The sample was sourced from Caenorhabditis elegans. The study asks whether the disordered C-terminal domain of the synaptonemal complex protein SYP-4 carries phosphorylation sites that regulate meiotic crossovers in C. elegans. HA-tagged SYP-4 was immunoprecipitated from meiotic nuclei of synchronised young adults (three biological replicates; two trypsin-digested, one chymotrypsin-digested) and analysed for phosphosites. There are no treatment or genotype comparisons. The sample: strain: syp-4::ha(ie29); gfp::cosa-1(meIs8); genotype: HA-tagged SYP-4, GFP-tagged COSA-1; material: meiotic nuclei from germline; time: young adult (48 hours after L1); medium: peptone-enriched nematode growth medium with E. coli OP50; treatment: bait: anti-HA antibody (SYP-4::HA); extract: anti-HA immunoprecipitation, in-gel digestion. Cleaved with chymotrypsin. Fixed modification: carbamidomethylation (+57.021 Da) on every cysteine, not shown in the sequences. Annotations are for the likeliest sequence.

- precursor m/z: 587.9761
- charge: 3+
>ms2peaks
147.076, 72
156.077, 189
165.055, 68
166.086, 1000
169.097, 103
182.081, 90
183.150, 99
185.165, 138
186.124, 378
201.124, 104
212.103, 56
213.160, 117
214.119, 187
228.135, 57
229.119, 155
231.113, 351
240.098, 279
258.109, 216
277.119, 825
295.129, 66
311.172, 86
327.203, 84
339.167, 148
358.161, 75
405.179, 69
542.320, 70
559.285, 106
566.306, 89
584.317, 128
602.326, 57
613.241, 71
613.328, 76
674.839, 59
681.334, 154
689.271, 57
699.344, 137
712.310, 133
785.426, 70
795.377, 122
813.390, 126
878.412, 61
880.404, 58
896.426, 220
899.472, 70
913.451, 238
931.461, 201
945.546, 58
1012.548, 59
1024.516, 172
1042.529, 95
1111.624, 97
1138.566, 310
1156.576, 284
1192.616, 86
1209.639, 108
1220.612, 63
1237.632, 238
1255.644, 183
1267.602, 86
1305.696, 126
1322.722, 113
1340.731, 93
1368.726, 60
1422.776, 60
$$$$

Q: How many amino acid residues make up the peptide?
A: Number of residues: 15.

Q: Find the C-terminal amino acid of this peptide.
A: Phenylalanine, i.e. F.

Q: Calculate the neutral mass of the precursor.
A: First m/z − 1.00728, then × 3: 1760.906 Da.

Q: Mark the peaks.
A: 166.086 [y1] | 295.129 [y2] | 258.109 [b2] | 584.317 [b5] | 699.344 [b6] | 813.390 [b7] | 1042.529 [b9] | 1156.576 [b10] | 1255.644 [b11] | 1368.726 [b12] | 277.119 [y2-H2O] | 240.098 [b2-H2O] | 339.167 [b3-H2O] | 566.306 [b5-H2O] | 681.334 [b6-H2O] | 795.377 [b7-H2O] | 896.426 [b8-H2O] | 1024.516 [b9-H2O] | 1138.566 [b10-H2O] | 1237.632 [b11-H2O] | 1340.731 [a12] | 185.165 [VL-CO internal] | 186.124 [NV-CO internal] | 201.124 [VE-CO internal] | 213.160 [VL internal] | 214.119 [NV internal] | 228.135 [QV internal] | 229.119 [VE internal] | 327.203 [NVL internal]

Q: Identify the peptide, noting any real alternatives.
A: EQVARDNTKNVLVEF
Chance of being right: 99%